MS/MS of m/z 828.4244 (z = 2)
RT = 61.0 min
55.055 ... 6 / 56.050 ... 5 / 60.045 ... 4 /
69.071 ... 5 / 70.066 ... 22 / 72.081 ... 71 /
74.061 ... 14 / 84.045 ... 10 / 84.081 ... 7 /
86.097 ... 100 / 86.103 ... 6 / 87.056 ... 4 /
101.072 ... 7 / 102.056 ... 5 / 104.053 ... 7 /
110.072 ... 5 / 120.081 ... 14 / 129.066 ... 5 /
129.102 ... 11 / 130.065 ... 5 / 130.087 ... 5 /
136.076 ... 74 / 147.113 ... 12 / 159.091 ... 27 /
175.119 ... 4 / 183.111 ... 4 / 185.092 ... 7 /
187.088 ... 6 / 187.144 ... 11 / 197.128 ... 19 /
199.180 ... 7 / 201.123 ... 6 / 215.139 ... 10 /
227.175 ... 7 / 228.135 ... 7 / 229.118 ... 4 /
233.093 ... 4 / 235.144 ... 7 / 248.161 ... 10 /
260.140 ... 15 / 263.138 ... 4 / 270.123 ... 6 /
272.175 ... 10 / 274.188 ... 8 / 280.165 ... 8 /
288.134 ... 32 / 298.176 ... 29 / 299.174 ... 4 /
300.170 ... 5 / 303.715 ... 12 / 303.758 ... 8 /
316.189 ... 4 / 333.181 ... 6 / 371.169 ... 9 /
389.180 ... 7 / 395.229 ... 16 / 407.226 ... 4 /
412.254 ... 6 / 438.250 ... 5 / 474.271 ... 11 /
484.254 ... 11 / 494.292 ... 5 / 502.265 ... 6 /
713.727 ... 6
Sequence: ITTWIGDM[Oxidation]VEVFTK (99%)
Modified residues: oxidation on M8 | Bond coverage: 7 of 13 | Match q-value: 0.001
Interpreted peaks: 86.097 imm. L/I | 72.081 imm. V | 288.134 int TW | 298.176 b3-H2O | 159.091 imm. W | 197.128 b2-H2O | 395.229 y3 | 260.140 int TW-CO | 120.081 imm. F | 74.061 imm. T | 147.113 y1 | 129.102 y1-H2O | 484.254 b4-H2O | 474.271 a4 | 187.144 a2 | 272.175 int WI-CO | 84.045 imm. E-H2O | 248.161 y2 | 215.139 b2 | 371.169 int TTW-H2O | 104.053 imm. M | 84.081 imm. K-NH3 | 389.180 int TTW | 502.265 b4 | 270.123 int TW-H2O | 201.123 int VE-CO | 102.056 imm. E | 494.292 y4 | 130.087 y1-NH3 | 300.170 int WI | 316.189 b3 | 229.118 int VE

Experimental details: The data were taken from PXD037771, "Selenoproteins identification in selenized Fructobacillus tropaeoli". Material from Fructobacillus tropaeoli was analysed. The sample: strain: CRL 2034; material: cell-free extract; medium: MRSf; time: 24 h growth; extract: size-exclusion chromatography selenium peak fraction, trypsin digest. Enzyme: trypsin. Spectra were acquired by HCD fragmentation; the instrument was Q Exactive HF.